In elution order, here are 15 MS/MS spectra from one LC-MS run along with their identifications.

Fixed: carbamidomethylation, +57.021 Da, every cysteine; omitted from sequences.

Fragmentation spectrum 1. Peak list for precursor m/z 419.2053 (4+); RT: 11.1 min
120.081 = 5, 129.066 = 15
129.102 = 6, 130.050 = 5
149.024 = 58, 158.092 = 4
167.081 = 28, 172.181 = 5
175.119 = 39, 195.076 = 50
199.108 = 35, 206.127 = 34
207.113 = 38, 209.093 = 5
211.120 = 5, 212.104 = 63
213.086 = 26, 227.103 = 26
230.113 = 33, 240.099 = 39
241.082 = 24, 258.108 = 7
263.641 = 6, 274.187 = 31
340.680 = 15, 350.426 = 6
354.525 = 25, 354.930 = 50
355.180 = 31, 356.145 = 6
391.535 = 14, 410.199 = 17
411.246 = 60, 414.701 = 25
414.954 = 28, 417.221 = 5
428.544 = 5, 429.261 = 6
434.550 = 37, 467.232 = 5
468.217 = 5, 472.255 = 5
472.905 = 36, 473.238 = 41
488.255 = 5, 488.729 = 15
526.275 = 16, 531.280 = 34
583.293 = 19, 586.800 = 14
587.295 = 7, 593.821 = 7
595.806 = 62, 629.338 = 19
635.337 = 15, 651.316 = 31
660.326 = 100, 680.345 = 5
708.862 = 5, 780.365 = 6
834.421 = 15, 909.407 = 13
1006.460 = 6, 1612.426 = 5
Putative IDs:
* QEPEEARPGPGDHVR | 99%
Molecular formula: C69H108N24O25
Calculated mass: 1672.7917 Da
From protein: Holdfast synthesis protein HfsA (hfsA, A0A0H3CCB5)
Marked peaks:
mz,ion
158.092,y1-17
175.119,y1
199.108,int. EP-28
206.127,y3(2+)
209.093,int. EP-18
212.104,int. GPG
227.103,int. EP
230.113,a2
240.099,b2-18
241.082,b2-17
258.108,b2
263.641,y4(2+)
274.187,y2
340.680,y6(2+)
354.525,y10(3+)
354.930,y13(4+)
355.180,y13(4+) M+1
356.145,int. EPE
411.246,y3
414.701,precursor-18(4+)
414.954,precursor-18(4+) M+1
472.905,y13(3+)
473.238,y13(3+) M+1
488.729,b9-18(2+)
526.275,y4
531.280,y10(2+)
583.293,y5
586.800,y11-18(2+)
587.295,y11-17(2+)
595.806,y11(2+)
651.316,y12-18(2+)
660.326,y12(2+)
680.345,y6
834.421,y8

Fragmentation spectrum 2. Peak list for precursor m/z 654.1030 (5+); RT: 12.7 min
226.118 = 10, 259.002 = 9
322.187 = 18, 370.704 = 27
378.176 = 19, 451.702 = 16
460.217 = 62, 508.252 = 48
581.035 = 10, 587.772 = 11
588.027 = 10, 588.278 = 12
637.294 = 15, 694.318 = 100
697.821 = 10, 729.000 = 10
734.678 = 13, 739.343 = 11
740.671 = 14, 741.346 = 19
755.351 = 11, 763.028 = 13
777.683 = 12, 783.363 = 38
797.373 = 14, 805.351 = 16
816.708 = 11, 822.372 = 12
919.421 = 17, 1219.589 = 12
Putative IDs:
* DDRPRDDRPRDDRPAAEGEQPQGEGEFR | 90%
Molecular formula: C131H204N48O51
Calculated mass: 3265.4845 Da
From protein: DUF4167 domain-containing protein (CCNA_00920, A0A0H3C6N5)
Marked peaks:
mz,ion
226.118,y3(2+)
322.187,y2
378.176,b6(2+)
451.702,y8-17(2+)
460.217,y8(2+)
508.252,y4
588.278,b14(3+)
637.294,y5
694.318,y6
697.821,b11(2+)
740.671,b19(3+)
755.351,b6
783.363,b20(3+)
805.351,y7-17
822.372,y7
919.421,y8

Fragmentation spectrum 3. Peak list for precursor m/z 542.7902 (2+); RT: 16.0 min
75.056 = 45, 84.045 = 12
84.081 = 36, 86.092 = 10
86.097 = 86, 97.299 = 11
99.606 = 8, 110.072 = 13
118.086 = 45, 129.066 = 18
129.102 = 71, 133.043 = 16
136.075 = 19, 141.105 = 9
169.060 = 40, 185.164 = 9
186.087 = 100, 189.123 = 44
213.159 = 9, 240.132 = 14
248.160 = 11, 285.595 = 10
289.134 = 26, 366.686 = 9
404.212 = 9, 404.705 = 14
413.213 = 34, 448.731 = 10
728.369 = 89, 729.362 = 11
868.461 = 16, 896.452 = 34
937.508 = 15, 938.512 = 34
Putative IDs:
* IRTGENGPAAV | 90%
Molecular formula: C45H77N15O16
Calculated mass: 1083.5673 Da
From protein: Nitrogen regulatory protein P-II (glnB, A0A0H3C8U4)
Marked peaks:
mz,ion
84.045,imm(E-18)
86.097,imm(L/I)
118.086,y1
189.123,y2
240.132,int. PAA
404.212,b8-18(2+)
404.705,b8-17(2+)
413.213,b8(2+)
448.731,b9(2+)
728.369,b7
868.461,a9
896.452,b9

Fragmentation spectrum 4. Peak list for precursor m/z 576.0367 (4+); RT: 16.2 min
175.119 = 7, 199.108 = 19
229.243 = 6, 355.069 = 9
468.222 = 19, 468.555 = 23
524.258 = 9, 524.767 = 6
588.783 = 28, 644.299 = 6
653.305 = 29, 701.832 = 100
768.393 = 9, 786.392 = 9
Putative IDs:
* SPSKTPSTIPEESETGVEGGRR | 90%
Molecular formula: C94H157N29O38
Calculated mass: 2300.1244 Da
From protein: LacI-family transcriptional regulator (CCNA_01556, A0A0H3C7Q7)
Marked peaks:
mz,ion
175.119,y1
199.108,int. TP
468.222,y13(3+)
468.555,y13(3+) M+1
524.258,y10(2+)
588.783,y11(2+)
644.299,y12-18(2+)
653.305,y12(2+)
701.832,y13(2+)
768.393,b8-18
786.392,b8

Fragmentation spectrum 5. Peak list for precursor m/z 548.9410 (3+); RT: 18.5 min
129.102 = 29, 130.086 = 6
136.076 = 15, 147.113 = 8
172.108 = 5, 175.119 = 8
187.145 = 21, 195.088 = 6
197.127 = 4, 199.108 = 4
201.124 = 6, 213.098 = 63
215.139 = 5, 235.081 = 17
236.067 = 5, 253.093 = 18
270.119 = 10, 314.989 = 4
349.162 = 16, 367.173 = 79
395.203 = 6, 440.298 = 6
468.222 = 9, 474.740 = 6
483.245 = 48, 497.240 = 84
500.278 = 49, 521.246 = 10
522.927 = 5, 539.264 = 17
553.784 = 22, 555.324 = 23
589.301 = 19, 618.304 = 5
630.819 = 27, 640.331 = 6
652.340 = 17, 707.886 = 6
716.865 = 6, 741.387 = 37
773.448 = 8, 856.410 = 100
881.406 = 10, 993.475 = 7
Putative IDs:
* RLVADADDHLATPGHG | 99%
Molecular formula: C69H109N23O24
Calculated mass: 1643.8016 Da
From protein: Uncharacterized protein (CCNA_00887, A0A0H3C818)
Marked peaks:
mz,ion
195.088,y2-18
199.108,int. TP
213.098,y2
253.093,int. DH
270.119,y3
349.162,y4-18
367.173,y4
395.203,y8(2+)
440.298,b4
468.222,y5
497.240,b9(2+)
521.246,y6-18
553.784,b10(2+)
555.324,b5
589.301,b11(2+)
630.819,b12-18(2+)
652.340,y7
716.865,b14(2+)
741.387,b7
856.410,b8
993.475,b9

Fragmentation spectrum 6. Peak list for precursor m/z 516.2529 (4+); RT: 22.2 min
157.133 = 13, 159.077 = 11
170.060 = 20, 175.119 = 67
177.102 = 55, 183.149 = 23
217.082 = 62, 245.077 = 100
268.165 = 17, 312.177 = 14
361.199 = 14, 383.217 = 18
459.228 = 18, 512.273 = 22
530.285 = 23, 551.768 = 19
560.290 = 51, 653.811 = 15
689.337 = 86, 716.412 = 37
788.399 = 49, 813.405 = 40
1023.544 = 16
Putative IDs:
* GFPKDGDNAHPIGPEFAHR | 90%
Molecular formula: C92H132N28O27
Calculated mass: 2060.9817 Da
From protein: Acyl-CoA dehydrogenase (CCNA_01368, A0A0H3C7R5)
Marked peaks:
mz,ion
175.119,y1
177.102,a2
268.165,int. PIG
312.177,y2
383.217,y3
512.273,y9(2+)
530.285,y4
653.811,b13(2+)
813.405,y7
1023.544,y9

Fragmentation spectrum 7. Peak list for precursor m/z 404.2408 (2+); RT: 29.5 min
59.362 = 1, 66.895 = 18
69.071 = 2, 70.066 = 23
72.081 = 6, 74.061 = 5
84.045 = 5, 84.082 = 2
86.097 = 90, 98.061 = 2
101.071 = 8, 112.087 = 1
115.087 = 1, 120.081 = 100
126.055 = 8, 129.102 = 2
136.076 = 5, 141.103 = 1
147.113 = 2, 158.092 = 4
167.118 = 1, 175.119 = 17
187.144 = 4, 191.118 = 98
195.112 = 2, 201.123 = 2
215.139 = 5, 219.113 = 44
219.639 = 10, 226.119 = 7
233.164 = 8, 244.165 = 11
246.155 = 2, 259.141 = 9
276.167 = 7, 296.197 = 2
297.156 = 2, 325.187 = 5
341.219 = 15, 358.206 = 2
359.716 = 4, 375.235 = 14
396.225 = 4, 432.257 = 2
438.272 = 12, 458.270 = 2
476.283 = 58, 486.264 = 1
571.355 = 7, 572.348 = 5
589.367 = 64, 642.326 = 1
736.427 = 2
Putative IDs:
* AFLTVTR | 99%
Molecular formula: C37H62N10O10
Calculated mass: 806.4650 Da
From protein: L-lysine 6-oxidase (CCNA_00591, A0A0H3C436)
Marked peaks:
mz,ion
72.081,imm(V)
74.061,imm(T)
86.097,imm(L/I)
112.087,imm(R-17)
120.081,imm(F)
158.092,y1-17
175.119,y1
187.144,int. LT-28
191.118,a2
201.123,int. TV
215.139,int. LT
219.113,b2
259.141,y2-17
276.167,y2
358.206,y3-17
359.716,y6-18(2+)
375.235,y3
458.270,y4-18
476.283,y4
571.355,y5-18
589.367,y5

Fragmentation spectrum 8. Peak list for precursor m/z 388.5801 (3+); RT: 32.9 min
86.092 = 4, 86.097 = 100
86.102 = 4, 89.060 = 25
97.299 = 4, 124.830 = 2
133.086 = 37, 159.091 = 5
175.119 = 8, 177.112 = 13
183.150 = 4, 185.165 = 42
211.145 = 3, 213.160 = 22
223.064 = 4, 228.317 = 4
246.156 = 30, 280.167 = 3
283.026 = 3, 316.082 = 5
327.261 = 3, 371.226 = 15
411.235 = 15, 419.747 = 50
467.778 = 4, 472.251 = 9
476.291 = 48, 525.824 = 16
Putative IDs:
* IVIPIRPEAR | 99%
Molecular formula: C53H94N16O13
Calculated mass: 1162.7186 Da
From protein: tRNA (cytidine(34)-2'-O)-methyltransferase (trmL, A0A0H3C4U6)
Marked peaks:
mz,ion
86.097,imm(L/I)
175.119,y1
183.150,int. IP-28
185.165,a2
211.145,int. IP
213.160,b2
246.156,y2
280.167,y7(3+)
371.226,y6(2+)
411.235,y7-17(2+)
419.747,y7(2+)
467.778,y8-17(2+)
472.251,y4
476.291,y8(2+)
525.824,y9(2+)

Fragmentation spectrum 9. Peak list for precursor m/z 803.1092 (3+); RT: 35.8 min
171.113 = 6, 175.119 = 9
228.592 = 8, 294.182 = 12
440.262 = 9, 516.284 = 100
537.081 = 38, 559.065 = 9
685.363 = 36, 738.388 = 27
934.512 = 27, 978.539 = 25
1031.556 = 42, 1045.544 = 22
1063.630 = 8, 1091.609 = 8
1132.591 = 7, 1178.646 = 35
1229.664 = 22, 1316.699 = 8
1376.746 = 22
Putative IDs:
* RVEQTAPPVISPTPPVPSNPPAR | 90%
Molecular formula: C107H175N31O32
Calculated mass: 2406.3019 Da
From protein: TonB1 protein (tonB1, A0A0H3C912)
Marked peaks:
mz,ion
175.119,y1
294.182,int. PPV
440.262,y4
516.284,y10(2+)
685.363,b6
738.388,y7
934.512,y9
978.539,b9
1031.556,y10
1063.630,a10
1091.609,b10
1132.591,y11
1178.646,b11
1229.664,y12
1316.699,y13
1376.746,b13

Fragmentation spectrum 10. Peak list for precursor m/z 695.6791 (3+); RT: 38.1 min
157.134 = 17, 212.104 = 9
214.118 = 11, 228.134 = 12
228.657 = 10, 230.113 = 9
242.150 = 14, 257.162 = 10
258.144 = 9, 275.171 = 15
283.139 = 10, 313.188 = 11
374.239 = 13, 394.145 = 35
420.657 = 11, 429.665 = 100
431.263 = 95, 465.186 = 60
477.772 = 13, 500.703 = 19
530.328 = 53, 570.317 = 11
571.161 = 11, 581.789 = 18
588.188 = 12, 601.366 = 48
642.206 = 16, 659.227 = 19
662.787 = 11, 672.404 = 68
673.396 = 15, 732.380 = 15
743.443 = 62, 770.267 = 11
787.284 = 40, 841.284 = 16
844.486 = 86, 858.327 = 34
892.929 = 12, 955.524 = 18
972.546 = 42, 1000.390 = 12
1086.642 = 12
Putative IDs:
* QDNDDAQAAALQTAAAVGVQK | 99%
Molecular formula: C85H141N27O34
Calculated mass: 2084.0134 Da
From protein: Periplasmic multidrug efflux lipoprotein (CCNA_00851, A0A0H3C5Q7)
Marked peaks:
mz,ion
212.104,int. QT-18
214.118,int. AAA
228.134,int. VQ
230.113,int. QT
242.150,int. LQ
257.162,y2-18
258.144,y2-17
275.171,y2
313.188,int. ALQ
374.239,y3
431.263,y4
477.772,y10-18(2+)
530.328,y5
571.161,b5-17
588.188,b5
601.366,y6
642.206,b6-17
659.227,b6
672.404,y7
743.443,y8
787.284,b7
844.486,y9
858.327,b8
955.524,y10-17
972.546,y10
1000.390,b10

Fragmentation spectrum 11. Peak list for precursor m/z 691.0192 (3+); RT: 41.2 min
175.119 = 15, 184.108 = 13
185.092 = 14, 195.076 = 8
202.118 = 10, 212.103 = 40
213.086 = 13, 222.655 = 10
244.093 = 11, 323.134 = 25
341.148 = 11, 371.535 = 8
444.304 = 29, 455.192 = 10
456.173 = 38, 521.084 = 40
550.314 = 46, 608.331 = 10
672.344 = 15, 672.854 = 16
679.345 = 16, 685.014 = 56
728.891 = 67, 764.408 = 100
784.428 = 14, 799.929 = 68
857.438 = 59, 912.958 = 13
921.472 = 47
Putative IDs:
* QTQDAALEDNALEIDRLR | 99%
Molecular formula: C85H143N27O33
Calculated mass: 2070.0342 Da
From protein: Intermediate filament-like cell shape determinant creS (creS, A0A0H3CD98)
Marked peaks:
mz,ion
175.119,y1
202.118,a2
212.103,b2-18
213.086,b2-17
222.655,y3(2+)
244.093,int. QD
341.148,b3-17
444.304,y3
455.192,b4-18
456.173,b4-17
550.314,y9(2+)
672.344,y11(2+)
685.014,precursor-18(3+)
728.891,y12(2+)
764.408,y13(2+)
784.428,y6-17
799.929,y14(2+)
857.438,y15(2+)
912.958,y16-17(2+)
921.472,y16(2+)

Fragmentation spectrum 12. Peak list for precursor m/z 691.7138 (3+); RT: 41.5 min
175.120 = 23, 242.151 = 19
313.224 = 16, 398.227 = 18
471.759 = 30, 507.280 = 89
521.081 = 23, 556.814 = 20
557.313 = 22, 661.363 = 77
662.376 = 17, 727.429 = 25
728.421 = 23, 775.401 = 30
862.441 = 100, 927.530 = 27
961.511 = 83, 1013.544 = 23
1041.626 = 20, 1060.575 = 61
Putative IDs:
* KVRPDAQFAVVSNPEFLR | 90%
Molecular formula: C94H149N27O26
Calculated mass: 2072.1167 Da
From protein: UDP-glucose 6-dehydrogenase (CCNA_02465, A0A0H3C9U8)
Marked peaks:
mz,ion
175.120,y1
398.227,b7(2+)
471.759,b8(2+)
507.280,b9(2+)
556.814,b10(2+)
557.313,y10-18(2+)
661.363,y5
775.401,y6
862.441,y7
961.511,y8
1013.544,b9
1060.575,y9

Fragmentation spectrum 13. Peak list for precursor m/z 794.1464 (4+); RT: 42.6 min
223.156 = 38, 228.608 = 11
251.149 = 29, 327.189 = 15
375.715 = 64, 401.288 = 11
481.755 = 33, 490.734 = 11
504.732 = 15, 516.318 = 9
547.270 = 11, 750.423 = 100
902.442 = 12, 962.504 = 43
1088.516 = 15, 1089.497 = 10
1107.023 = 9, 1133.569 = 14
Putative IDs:
* HIAVHDGDYITKGEYIIDGNPDPHDILR | 90%
Molecular formula: C141H213N39O45
Calculated mass: 3172.5578 Da
From protein: DNA-directed RNA polymerase subunit beta' (rpoC, Q9AAU1)
Marked peaks:
mz,ion
223.156,a2
251.149,b2
327.189,y5(2+)
375.715,y6(2+)
401.288,y3
481.755,y8(2+)
504.732,b9(2+)
516.318,y4
750.423,y6
962.504,y8
1133.569,y10

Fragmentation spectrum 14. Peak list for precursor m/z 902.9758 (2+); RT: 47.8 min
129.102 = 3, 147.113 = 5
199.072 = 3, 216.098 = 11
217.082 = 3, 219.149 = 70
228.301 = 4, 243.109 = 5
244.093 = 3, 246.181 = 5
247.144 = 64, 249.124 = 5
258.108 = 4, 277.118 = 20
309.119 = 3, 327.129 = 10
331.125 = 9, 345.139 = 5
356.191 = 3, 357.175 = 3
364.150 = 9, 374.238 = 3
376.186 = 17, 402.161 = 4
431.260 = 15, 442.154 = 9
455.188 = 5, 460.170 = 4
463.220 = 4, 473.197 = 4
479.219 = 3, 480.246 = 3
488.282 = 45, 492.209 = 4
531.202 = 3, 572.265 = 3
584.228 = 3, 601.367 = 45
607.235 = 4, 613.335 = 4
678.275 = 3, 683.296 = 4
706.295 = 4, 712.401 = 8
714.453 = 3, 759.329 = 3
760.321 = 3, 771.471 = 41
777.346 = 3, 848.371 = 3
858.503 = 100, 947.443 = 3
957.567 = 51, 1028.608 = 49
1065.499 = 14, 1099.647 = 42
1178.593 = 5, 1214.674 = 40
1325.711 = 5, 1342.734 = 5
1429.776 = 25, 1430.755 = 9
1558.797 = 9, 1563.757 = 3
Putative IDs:
* VFESQDAAVSGILGGQVK | 99%
Molecular formula: C79H129N21O27
Calculated mass: 1803.9367 Da
From protein: Dihydroxy-acid dehydratase (ilvD, B8H367)
Marked peaks:
mz,ion
129.102,y1-18
147.113,y1
199.072,int. ES-18
216.098,int. SQ
217.082,int. ES
219.149,a2
243.109,int. GGQ
244.093,int. QD
246.181,y2
247.144,b2
249.124,int. FE-28
258.108,int. DAA
277.118,int. FE
327.129,int. ESQ-18
331.125,int. SQD
345.139,int. ESQ
356.191,int. LGGQ
357.175,int. DAAV
364.150,int. FES
374.238,y3
376.186,b3
402.161,int. SQDA
431.260,y4
460.170,int. ESQD
463.220,b4
488.282,y5
492.209,int. FESQ
601.367,y6
706.295,b6
714.453,y7
759.329,b7-18
760.321,b7-17
771.471,y8
777.346,b7
848.371,b8
858.503,y9
947.443,b9
957.567,y10
1028.608,y11
1099.647,y12
1214.674,y13
1325.711,y14-17
1342.734,y14
1429.776,y15
1558.797,y16

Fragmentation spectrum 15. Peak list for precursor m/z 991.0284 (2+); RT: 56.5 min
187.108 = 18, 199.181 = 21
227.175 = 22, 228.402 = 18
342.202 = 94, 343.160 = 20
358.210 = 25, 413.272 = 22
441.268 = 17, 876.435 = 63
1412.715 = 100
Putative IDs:
* LLDVQPGASVLDLCAAPGGK | 90%
Molecular formula: C86H145N23O28S
Calculated mass: 1980.0350 Da
From protein: 16S rRNA m5C methyltransferase RsmB (rsmB, A0A0H3C582)
Marked peaks:
mz,ion
187.108,y2-17
199.181,a2
227.175,b2
342.202,b3
343.160,int. DVQ
358.210,y4
413.272,a4
441.268,b4
1412.715,y15

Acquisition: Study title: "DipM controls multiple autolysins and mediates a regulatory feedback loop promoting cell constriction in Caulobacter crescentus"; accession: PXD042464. Species sampled: Caulobacter vibrioides. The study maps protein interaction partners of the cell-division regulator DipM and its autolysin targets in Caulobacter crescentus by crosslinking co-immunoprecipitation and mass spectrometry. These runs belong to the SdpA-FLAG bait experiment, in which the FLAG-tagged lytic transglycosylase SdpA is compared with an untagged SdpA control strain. Sample conditions: strain: NA1000 derivative; material: cells; extract: anti-FLAG co-immunoprecipitation after formaldehyde crosslinking. Cleavage enzyme: trypsin. Acquired on Q Exactive Plus with HCD.